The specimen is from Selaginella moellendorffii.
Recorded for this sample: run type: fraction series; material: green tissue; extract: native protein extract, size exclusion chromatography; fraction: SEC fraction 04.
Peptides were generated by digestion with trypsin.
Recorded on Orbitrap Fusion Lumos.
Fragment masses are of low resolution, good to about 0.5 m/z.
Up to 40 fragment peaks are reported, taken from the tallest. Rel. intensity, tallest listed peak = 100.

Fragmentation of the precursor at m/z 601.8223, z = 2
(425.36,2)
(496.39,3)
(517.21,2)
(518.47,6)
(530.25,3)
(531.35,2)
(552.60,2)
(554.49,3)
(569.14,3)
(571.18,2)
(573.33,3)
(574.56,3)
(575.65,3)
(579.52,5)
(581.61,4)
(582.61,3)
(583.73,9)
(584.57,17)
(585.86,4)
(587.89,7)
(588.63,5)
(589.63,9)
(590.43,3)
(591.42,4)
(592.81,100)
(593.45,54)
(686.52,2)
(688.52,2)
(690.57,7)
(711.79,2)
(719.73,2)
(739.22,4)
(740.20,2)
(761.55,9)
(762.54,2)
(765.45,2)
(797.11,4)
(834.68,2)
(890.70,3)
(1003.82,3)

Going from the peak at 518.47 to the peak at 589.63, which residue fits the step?
The residue mass of alanine (A) is 71.04, which matches the gap of 71.16.

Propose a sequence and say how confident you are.
- QALEATAELTR, 99%

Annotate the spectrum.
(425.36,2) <b4-NH3>
(496.39,3) <b5-NH3>
(517.21,2) <n/a>
(518.47,6) <y4>
(530.25,3) <n/a>
(531.35,2) <n/a>
(552.60,2) <n/a>
(554.49,3) <n/a>
(569.14,3) <n/a>
(571.18,2) <n/a>
(573.33,3) <n/a>
(574.56,3) <n/a>
(575.65,3) <n/a>
(579.52,5) <n/a>
(581.61,4) <n/a>
(582.61,3) <n/a>
(583.73,9) <n/a>
(584.57,17) <n/a>
(585.86,4) <n/a>
(587.89,7) <n/a>
(588.63,5) <n/a>
(589.63,9) <y5>
(590.43,3) <y5 iso1>
(591.42,4) <n/a>
(592.81,100) <precursor-H2O++>
(593.45,54) <n/a>
(686.52,2) <n/a>
(688.52,2) <n/a>
(690.57,7) <y6>
(711.79,2) <n/a>
(719.73,2) <n/a>
(739.22,4) <n/a>
(740.20,2) <n/a>
(761.55,9) <y7>
(762.54,2) <y7 iso1>
(765.45,2) <n/a>
(797.11,4) <n/a>
(834.68,2) <n/a>
(890.70,3) <y8>
(1003.82,3) <y9>

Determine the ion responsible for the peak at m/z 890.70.
That peak, m/z 890.70, is y8: the last 8 residues (EATAELTR), charge 1+.